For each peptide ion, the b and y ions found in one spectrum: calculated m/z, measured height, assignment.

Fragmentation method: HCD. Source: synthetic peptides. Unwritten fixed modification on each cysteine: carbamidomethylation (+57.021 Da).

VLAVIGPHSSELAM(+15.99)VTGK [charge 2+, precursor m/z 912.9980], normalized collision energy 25
204.134  15 (y(2)); 213.160  10 (b(2)); 284.197  44 (b(3)); 305.182  25 (y(3)); 383.265  53 (b(4));
404.250  11 (y(4)); 496.349  12 (b(5)); 551.286  5 (y(5)); 553.371  12 (b(6)); 588.290  3 (y(11)++);
622.323  3 (y(6)); 636.816  12 (y(12)++); 665.327  46 (y(13)++); 711.376  12 (b(14)++); 721.869  48 (y(14)++);
735.407  4 (y(7)); 771.403  29 (y(15)++); 787.482  7 (b(8)); 806.922  36 (y(16)++); 811.435  4 (b(16)++);
863.464  4 (y(17)++); 864.450  3 (y(8)); 874.515  4 (b(9)); 951.482  5 (y(9)); 1038.514  10 (y(10));
1090.589  4 (b(11)); 1175.573  4 (y(11)); 1203.673  9 (b(12)); 1272.625  41 (y(12)); 1274.710  10 (b(13));
1329.647  100 (y(13)); 1421.746  9 (b(14)); 1442.731  26 (y(14)); 1520.814  14 (b(15)); 1621.862  4 (b(16))

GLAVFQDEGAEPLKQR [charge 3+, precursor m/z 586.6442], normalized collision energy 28
171.113  25 (b(2)); 175.119  2 (y(1)); 242.150  36 (b(3)); 303.178  2 (y(2)); 321.208  2 (y(5)++);
341.218  7 (b(4)); 431.272  1 (y(3)); 449.759  2 (y(8)++); 488.287  1 (b(5)); 514.280  5 (y(9)++);
571.794  14 (y(10)++); 635.823  25 (y(11)++); 641.409  10 (y(5)); 709.357  100 (y(12)++); 758.891  34 (y(13)++);
770.452  2 (y(6)); 794.410  42 (y(14)++); 841.489  1 (y(7)); 898.510  4 (y(8)); 1027.553  2 (y(9));
1142.580  4 (y(10))

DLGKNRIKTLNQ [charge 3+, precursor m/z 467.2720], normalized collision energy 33
147.076  100 (y(1)); 229.118  17 (b(2)); 261.119  14 (y(2)); 286.140  3 (b(3)); 342.693  5 (b(6)++);
374.203  3 (y(3)); 399.235  3 (b(7)++); 463.283  8 (b(8)++); 493.791  5 (y(8)++); 513.806  23 (b(9)++);
528.278  3 (b(5)); 557.838  5 (y(9)++); 570.348  31 (b(10)++); 586.349  66 (y(10)++); 603.346  2 (y(5));
627.370  22 (b(11)++); 642.891  6 (y(11)++); 797.463  2 (b(7)); 1026.605  3 (b(9))

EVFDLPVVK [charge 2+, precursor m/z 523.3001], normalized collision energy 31
147.113  14 (y(1)); 229.118  25 (b(2)); 246.181  37 (y(2)); 345.250  5 (y(3)); 376.187  7 (b(3));
409.245  13 (y(7)++); 442.302  100 (y(4)); 491.214  2 (b(4)); 555.386  61 (y(5)); 670.413  66 (y(6));
817.482  82 (y(7)); 916.550  2 (y(8))

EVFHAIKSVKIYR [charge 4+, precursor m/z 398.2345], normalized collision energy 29
175.119  14 (y(1)); 226.137  13 (y(3)++); 229.118  2 (b(2)); 290.184  10 (y(4)++); 298.524  2 (y(7)+++);
336.218  3 (y(8)+++); 338.182  64 (y(2)); 339.719  4 (y(5)++); 359.897  12 (y(9)+++); 383.235  22 (y(6)++);
405.584  100 (y(10)+++); 447.282  21 (y(7)++); 451.266  36 (y(3)); 454.607  67 (y(11)+++); 487.629  5 (y(12)+++);
503.824  6 (y(8)++); 539.343  23 (y(9)++); 579.361  10 (y(4)); 607.872  5 (y(10)++); 678.430  2 (y(5));
765.462  6 (y(6)); 893.557  2 (y(7))

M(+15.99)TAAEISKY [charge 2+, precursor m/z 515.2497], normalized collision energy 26
182.081  42 (y(1)); 249.090  83 (b(2)); 310.176  26 (y(2)); 320.127  21 (b(3)); 391.165  14 (b(4));
397.208  47 (y(3)); 424.713  12 (b(8)++); 510.292  36 (y(4)); 520.207  17 (b(5)); 633.291  15 (b(6));
639.335  35 (y(5)); 710.372  79 (y(6)); 720.323  14 (b(7)); 781.409  100 (y(7)); 848.418  14 (b(8));
882.457  24 (y(8))

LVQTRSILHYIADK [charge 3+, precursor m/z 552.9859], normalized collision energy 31
147.113  25 (y(1)); 213.160  17 (b(2)); 262.140  11 (y(2)); 333.177  23 (y(3)); 341.218  1 (b(3));
343.203  4 (b(6)++); 373.695  18 (y(6)++); 430.237  5 (y(7)++); 446.261  22 (y(4)); 524.817  28 (b(9)++);
606.348  19 (b(10)++); 608.346  1 (y(10)++); 609.324  34 (y(5)); 658.870  18 (y(11)++); 662.890  6 (b(11)++);
685.399  7 (b(6)); 698.409  5 (b(12)++); 722.899  100 (y(12)++); 746.383  19 (y(6)); 755.922  26 (b(13)++);
772.433  46 (y(13)++); 798.483  17 (b(7)); 859.467  5 (y(7)); 911.567  35 (b(8)); 1048.626  4 (b(9))

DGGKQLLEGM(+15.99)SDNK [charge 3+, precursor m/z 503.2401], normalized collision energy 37
147.113  39 (y(1)); 173.056  7 (b(2)); 230.077  3 (b(3)); 261.156  52 (y(2)); 300.161  2 (b(6)++);
305.629  1 (y(5)++); 358.172  22 (b(4)); 376.183  14 (y(3)); 463.215  35 (y(4)); 486.231  56 (b(5));
599.315  100 (b(6)); 610.250  5 (y(5)); 667.272  32 (y(6)); 712.399  10 (b(7)); 796.314  24 (y(7));
841.441  4 (b(8)); 909.398  2 (y(8))

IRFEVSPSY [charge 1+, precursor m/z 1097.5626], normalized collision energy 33
269.113  20 (y(2)); 270.192  33 (b(2)); 366.166  100 (y(3)); 417.261  12 (b(3)); 453.198  61 (y(4));
546.303  96 (b(4)); 645.372  39 (b(5)); 732.404  61 (b(6)); 828.377  6 (y(7)); 829.457  6 (b(7));
916.489  29 (b(8)); 984.479  11 (y(8))